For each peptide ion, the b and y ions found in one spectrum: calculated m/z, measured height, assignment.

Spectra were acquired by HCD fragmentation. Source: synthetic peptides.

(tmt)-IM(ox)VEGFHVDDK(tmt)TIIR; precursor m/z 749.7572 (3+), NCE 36
175.119 100 y1
288.203 10 y2
343.254 66 b1
401.287 9 y3
430.300 90 y5 2+
487.813 72 y6 2+
490.290 12 b2
502.335 12 y4
530.278 6 b7 2+
545.327 7 y7 2+
594.861 13 y8 2+
663.391 38 y9 2+
736.925 3 y10 2+
765.435 34 y11 2+
775.422 12 b5
829.957 18 y12 2+
859.593 26 y5
879.491 18 y13 2+
922.491 35 b6
953.009 12 y14 2+
974.620 22 y6
980.534 4 b13 2+
1037.076 9 b14 2+
1089.646 34 y7
1188.715 24 y8
1273.645 6 b9
1388.672 4 b10
1529.864 6 y11

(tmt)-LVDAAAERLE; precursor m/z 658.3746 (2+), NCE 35
148.060 10 y1
261.145 12 y2
343.254 66 b1
380.203 8 y7 2+
417.246 24 y3
442.323 24 b2
528.306 70 b8 2+
546.288 16 y4
557.350 91 b3
584.848 17 b9 2+
628.387 31 b4
688.362 12 y6
699.424 40 b5
759.400 100 y7
770.461 26 b6
874.427 23 y8
899.504 17 b7
973.495 43 y9

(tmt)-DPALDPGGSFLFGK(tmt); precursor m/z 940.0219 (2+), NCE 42
345.197 100 b1
376.276 13 y1
433.297 26 y2
442.250 9 b2
513.287 20 b3
580.366 18 y3
626.371 7 b4
693.450 7 y4
741.398 28 b5
840.518 3 y5
927.550 2 y6
984.572 3 y7
1041.593 2 y8
1138.646 14 y9